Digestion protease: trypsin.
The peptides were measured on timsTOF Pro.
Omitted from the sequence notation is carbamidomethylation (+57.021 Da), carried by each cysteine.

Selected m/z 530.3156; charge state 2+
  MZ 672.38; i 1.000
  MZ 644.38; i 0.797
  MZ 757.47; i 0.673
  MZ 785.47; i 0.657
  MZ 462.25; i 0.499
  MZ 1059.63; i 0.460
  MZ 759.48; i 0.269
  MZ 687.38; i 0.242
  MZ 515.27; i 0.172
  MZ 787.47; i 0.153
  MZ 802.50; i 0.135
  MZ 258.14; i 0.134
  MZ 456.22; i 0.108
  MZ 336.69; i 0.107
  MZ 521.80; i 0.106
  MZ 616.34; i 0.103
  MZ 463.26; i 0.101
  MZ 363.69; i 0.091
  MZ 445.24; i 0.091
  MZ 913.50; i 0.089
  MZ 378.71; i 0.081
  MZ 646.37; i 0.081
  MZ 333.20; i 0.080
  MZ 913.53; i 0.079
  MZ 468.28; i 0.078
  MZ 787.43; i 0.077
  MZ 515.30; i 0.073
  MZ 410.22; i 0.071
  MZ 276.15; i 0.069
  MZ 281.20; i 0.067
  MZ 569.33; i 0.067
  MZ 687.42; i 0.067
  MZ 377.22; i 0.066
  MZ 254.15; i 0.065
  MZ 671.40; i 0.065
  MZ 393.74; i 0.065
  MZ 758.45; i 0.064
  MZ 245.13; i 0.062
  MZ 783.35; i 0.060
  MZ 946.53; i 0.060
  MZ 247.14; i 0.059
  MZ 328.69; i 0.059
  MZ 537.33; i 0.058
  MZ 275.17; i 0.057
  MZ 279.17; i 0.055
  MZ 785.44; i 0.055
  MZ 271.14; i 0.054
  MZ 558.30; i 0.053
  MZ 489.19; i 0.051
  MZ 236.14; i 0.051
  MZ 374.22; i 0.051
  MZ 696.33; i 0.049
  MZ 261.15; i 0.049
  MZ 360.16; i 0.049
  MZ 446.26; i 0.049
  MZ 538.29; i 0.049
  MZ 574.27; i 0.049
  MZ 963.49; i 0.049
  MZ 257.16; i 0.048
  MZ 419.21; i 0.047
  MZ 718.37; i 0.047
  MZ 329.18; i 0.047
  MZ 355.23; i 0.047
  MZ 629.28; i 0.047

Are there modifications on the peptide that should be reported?
None to report.

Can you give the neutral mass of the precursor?
1058.617 Da, i.e. (m/z − 1.00728) × 2.

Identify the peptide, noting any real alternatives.
#1 GRFTPLIQK: probable, 90%

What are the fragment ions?
y2 (275.17) | b4 (462.25) | b6 (672.38) | b6++ (336.69) | b7 (785.47) | b8 (913.53) | y2-NH3 (258.14) | b5-H2O++ (271.14) | a3 (333.20) | a6 (644.38) | a7 (757.47) | precursor-NH3++ (521.80) | precursor (1059.63) | int LIQ (355.23)

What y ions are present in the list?
y2.